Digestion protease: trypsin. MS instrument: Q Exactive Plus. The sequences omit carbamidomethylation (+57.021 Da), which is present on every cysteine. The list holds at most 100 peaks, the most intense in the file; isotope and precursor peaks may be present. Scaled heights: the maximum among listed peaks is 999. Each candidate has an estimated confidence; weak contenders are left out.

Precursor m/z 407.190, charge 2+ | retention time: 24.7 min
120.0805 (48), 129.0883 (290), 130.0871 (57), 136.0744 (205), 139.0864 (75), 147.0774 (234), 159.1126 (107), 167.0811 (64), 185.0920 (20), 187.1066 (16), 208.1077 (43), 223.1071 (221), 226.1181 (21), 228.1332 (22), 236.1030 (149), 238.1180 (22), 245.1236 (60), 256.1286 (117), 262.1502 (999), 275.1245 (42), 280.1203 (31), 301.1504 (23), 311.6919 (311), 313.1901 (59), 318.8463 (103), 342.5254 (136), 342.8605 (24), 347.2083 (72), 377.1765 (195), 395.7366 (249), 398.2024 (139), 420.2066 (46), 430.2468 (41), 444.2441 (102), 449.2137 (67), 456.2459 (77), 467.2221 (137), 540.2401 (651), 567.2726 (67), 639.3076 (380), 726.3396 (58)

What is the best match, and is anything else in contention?
SVSVAT[+79.9663]GL, fairly high, 90%

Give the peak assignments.
540.24 y5
256.13 b3-H2O
159.11 a2
444.24 b5
726.34 y7
187.11 b2

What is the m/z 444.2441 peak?
m/z 444.2441: b5, the first 5 residues (SVSVA), charge 1+.

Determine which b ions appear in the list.
b2 and b5.